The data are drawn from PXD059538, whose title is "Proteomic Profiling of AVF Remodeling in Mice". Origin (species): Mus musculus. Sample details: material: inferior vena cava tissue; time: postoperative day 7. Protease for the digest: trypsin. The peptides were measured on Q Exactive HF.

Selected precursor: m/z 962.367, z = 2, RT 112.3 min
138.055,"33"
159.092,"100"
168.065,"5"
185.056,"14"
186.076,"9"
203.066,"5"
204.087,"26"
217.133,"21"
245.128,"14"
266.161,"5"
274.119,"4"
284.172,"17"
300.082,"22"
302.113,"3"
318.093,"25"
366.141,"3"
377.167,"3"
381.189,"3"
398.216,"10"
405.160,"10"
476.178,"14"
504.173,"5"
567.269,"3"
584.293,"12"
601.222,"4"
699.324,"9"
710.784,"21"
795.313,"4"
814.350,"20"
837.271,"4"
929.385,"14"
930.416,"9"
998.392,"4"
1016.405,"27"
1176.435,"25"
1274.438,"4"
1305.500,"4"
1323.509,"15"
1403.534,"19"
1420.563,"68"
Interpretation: DSDWPFC(+57.02)SDDDWNHK [99%]
PTMs: carbamidomethylation on C7; Elemental formula: C83H106N22O30S; Calculated mass: 1922.7166 Da; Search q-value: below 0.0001; Protein match: Fibrinogen alpha chain (Fga, E9PV24); Location: 50-64; Protein's organism: Mus musculus; Measured neutral mass: 1922.719 Da
Peak assignments:
138.055,"33" = ?
159.092,"100" = imm. W
168.065,"5" = ?
185.056,"14" = b2-H2O
186.076,"9" = ?
203.066,"5" = b2
204.087,"26" = ?
217.133,"21" = internal-PF-CO
245.128,"14" = internal-PF
266.161,"5" = y2-H2O
274.119,"4" = internal-DW-CO
284.172,"17" = y2
300.082,"22" = b3-H2O
302.113,"3" = internal-DW
318.093,"25" = b3
366.141,"3" = ?
377.167,"3" = ?
381.189,"3" = y3-NH3
398.216,"10" = y3
405.160,"10" = internal-PFC(+57.02)
476.178,"14" = a4
504.173,"5" = b4
567.269,"3" = y4-NH3
584.293,"12" = y4
601.222,"4" = b5
699.324,"9" = y5
710.784,"21" = y11 2+
795.313,"4" = y12-NH3 2+
814.350,"20" = y6
837.271,"4" = ?
929.385,"14" = y7
930.416,"9" = ?
998.392,"4" = y8-H2O
1016.405,"27" = y8
1176.435,"25" = y9
1274.438,"4" = ?
1305.500,"4" = y10-H2O
1323.509,"15" = y10
1403.534,"19" = y11-NH3
1420.563,"68" = y11